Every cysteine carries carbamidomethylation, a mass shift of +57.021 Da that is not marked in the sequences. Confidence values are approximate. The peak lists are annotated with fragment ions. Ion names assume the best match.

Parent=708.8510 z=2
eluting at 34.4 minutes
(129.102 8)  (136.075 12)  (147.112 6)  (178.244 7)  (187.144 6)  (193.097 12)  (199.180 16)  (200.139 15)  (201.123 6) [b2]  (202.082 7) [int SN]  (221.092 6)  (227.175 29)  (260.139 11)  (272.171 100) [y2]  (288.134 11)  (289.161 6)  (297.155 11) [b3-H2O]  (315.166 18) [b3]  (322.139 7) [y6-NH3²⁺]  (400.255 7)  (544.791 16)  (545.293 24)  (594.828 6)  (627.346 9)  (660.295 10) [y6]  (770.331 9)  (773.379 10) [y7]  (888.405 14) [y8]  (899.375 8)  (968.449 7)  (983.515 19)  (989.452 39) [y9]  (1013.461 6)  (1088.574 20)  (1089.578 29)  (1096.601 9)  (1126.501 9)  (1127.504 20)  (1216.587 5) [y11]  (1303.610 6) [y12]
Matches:
* ISNITDIDGTDPR (confidence 99%)
Formula: C58H97N17O24; Monoisotopic mass: 1415.6892 Da; Share of listed intensity explained: 40%; Observed mass: 1415.687 Da

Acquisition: The sample analysed here came from Prevotella intermedia ATCC 25611 = DSM 20706. Enzyme used for proteolysis: trypsin. Fragmentation was carried out by HCD, with Orbitrap Fusion Lumos as the instrument.